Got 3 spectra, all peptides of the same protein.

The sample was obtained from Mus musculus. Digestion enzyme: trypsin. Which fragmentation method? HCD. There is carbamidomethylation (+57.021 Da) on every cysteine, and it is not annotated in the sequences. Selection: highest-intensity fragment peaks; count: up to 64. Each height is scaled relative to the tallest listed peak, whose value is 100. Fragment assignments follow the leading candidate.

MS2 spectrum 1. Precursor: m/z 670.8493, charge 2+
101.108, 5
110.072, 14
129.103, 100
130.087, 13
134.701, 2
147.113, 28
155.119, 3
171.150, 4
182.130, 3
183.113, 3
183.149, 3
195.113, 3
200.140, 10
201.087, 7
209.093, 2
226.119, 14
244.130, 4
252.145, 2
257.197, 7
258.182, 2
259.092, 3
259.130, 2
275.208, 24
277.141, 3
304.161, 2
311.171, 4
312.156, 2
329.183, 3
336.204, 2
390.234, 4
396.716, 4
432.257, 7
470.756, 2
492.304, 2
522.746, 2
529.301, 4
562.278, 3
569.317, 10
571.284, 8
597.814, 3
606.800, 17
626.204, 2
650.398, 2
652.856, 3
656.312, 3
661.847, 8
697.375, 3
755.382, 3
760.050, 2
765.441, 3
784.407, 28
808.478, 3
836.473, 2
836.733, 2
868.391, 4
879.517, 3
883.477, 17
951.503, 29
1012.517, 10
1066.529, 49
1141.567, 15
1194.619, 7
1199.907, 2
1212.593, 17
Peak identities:
a1 101.11
imm(H) 110.07
y1-H2O 129.10
y1-NH3 130.09
y1 147.11
b2-H2O 182.13
b2-NH3 183.11
b2 200.14
int. AE 201.09
int. EE 259.09
y2-NH3 259.13
b3-H2O 311.17
b3-NH3 312.16
b3 329.18
y3 432.26
y9-H2O^2 562.28
y4 569.32
y9^2 571.28
y10^2 606.80
precursor-H2O^2 661.85
y5 697.38
y6 784.41
y7 883.48
y8 1012.52
y9 1141.57
y10 1212.59
Top hit: KAEEVSQHREK
Assignment confidence: 99%
Probably mixed in: VVHRTATADDKK, charge 2, m/z 670.87; its peaks: y2 275.21, b3 336.20, y3 390.23, b4 492.30, b7 765.44, b8 836.47, b9 951.50, b10 1066.53, b11 1194.62

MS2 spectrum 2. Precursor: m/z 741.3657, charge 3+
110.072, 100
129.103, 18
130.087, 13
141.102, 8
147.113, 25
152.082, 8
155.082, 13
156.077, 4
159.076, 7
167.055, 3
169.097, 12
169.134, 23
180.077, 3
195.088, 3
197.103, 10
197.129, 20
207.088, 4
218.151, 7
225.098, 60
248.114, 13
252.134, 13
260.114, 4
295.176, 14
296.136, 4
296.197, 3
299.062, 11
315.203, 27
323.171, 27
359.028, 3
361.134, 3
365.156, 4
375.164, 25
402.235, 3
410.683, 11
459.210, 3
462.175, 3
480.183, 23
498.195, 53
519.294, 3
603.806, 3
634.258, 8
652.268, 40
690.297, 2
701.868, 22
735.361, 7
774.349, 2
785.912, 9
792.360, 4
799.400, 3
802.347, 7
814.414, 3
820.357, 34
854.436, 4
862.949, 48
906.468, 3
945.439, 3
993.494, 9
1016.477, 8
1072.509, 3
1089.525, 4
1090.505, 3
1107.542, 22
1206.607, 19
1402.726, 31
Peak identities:
imm(H) 110.07
y1-H2O 129.10
y1-NH3 130.09
int. PA-CO 141.10
y1 147.11
int. PG 155.08
int. SA 159.08
int. PA 169.10
int. PV-CO 169.13
a2 197.10
int. PV 197.13
b2-H2O 207.09
y2 218.15
b2 225.10
int. PGP 252.13
b3 296.14
int. PVV 296.20
y3 315.20
int. PGPA 323.17
int. SASD 361.13
b4-H2O 365.16
b8^2 375.16
y4 402.24
b9^2 410.68
b10^2 459.21
b5-H2O 480.18
b5 498.20
int. PGPAPV 519.29
y12^2 603.81
b7-H2O 634.26
b7 652.27
y14^2 701.87
precursor-H2O^3 735.36
y16^2 785.91
a9 792.36
b9-H2O 802.35
b9 820.36
y18-NH3^2 854.44
y18^2 862.95
y9 906.47
b20-H2O^2 945.44
y10 993.49
b11 1016.48
y11-H2O 1089.53
y11-NH3 1090.51
y11 1107.54
y12 1206.61
y14 1402.73
Top hit: HSASDPGPAPVVNSSSRSSSPAK
Assignment confidence: 99%

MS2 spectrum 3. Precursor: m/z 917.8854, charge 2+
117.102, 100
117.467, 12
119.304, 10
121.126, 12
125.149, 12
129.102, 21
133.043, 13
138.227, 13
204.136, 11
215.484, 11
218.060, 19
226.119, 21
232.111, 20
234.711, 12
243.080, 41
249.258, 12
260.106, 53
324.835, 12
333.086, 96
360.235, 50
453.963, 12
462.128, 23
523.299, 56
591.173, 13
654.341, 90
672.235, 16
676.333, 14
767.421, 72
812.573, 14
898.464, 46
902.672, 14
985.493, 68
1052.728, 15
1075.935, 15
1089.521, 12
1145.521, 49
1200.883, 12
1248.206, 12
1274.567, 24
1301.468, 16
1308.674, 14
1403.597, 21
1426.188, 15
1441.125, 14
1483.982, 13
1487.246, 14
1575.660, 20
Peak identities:
y1-H2O 129.10
imm(C(cam)) 133.04
y2 204.14
int. CG 218.06
a2 232.11
b2 260.11
int. CGD 333.09
y3 360.24
int. CGDE 462.13
y4 523.30
y5 654.34
b6-H2O 672.24
y6 767.42
y7 898.46
y8 985.49
y9 1145.52
y10 1274.57
y11 1403.60
y13 1575.66
Top hit: VCGDEECSMLMYRGK
Assignment confidence: 99%

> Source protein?
Transport and Golgi organization protein 1 homolog (Mia3, Q8BI84).